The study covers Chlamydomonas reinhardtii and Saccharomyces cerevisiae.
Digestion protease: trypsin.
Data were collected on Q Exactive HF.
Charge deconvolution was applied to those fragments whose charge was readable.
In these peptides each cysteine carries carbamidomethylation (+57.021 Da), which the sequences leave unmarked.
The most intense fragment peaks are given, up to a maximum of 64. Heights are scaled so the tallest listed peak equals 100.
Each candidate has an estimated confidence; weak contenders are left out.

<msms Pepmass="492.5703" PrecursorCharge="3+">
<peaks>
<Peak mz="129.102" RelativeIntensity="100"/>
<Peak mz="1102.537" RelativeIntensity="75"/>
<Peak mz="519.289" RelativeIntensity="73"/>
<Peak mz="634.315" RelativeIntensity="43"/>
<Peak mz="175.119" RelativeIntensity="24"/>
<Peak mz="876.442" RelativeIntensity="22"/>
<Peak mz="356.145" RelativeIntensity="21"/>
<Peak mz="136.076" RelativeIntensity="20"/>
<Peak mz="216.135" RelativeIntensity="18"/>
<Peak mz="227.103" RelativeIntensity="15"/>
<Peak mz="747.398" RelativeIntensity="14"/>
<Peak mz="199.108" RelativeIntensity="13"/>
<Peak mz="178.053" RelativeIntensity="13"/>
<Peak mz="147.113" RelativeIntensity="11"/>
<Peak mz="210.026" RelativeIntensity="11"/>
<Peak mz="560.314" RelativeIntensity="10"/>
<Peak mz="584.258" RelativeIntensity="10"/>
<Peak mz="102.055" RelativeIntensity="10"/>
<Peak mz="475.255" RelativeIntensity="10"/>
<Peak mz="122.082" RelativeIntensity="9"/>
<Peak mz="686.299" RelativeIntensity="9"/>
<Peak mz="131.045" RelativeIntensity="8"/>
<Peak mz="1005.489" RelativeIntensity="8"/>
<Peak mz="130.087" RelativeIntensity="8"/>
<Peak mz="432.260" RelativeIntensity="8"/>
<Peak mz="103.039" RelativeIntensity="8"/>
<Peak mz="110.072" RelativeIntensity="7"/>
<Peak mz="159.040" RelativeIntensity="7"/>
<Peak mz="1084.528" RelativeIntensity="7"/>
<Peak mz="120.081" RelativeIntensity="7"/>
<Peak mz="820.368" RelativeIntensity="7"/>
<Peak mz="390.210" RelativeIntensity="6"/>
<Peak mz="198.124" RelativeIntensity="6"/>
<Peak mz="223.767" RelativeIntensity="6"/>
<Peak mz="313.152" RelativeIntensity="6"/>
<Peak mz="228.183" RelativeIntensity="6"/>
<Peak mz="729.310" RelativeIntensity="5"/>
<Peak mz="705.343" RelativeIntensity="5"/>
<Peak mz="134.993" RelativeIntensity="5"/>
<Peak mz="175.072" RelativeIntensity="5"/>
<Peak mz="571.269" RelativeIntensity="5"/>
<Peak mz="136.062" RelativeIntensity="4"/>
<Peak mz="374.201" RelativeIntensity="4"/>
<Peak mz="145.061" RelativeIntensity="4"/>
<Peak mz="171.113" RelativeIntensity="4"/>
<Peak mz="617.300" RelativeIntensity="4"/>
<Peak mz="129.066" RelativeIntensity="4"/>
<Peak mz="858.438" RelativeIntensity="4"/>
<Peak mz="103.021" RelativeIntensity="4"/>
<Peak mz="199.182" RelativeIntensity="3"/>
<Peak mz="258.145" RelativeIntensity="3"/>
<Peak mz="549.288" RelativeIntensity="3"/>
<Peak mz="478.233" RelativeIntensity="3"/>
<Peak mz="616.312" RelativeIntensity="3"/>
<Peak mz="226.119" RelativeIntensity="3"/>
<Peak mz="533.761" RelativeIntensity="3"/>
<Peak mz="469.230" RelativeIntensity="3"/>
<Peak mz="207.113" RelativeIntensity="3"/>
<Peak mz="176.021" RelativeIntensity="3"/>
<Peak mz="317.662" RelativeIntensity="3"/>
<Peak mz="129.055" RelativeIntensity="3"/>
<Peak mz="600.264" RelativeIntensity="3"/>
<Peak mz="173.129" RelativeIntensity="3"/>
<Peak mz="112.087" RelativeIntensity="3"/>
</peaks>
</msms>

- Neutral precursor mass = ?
  Result 1474.689 Da; calc: (m/z − 1.00728) × 3.

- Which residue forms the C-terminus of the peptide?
  Arginine, i.e. R.

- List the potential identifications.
  [Carbamyl]-DSKPEELDSKER (90%)

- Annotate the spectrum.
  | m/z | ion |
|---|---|
| 175.119 | y(1) |
| 432.260 | y(3) |
| 519.289 | y(4) |
| 634.315 | y(5) |
| 317.662 | y(5)^2+ |
| 747.398 | y(6) |
| 374.201 | y(6)^2+ |
| 876.442 | y(7) |
| 1005.489 | y(8) |
| 1102.537 | y(9) |
| 159.040 | b(1) |
| 600.264 | b(5) |
| 729.310 | b(6) |
| 616.312 | y(5)-H2O |
| 858.438 | y(7)-H2O |
| 1084.528 | y(9)-H2O |
| 131.045 | a(1) |
| 198.124 | int(SK-H2O) |
| 199.108 | int(PE-CO) |
| 216.135 | int(SK) |
| 227.103 | int(PE) |
| 258.145 | int(KE) |
| 356.145 | int(PEE) |
| 469.230 | int(PEEL) |
| 584.258 | int(PEELD) |
| 102.055 | imm(E) |
| 112.087 | imm(R-NH3) |

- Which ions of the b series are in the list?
  b1, b5 and b6.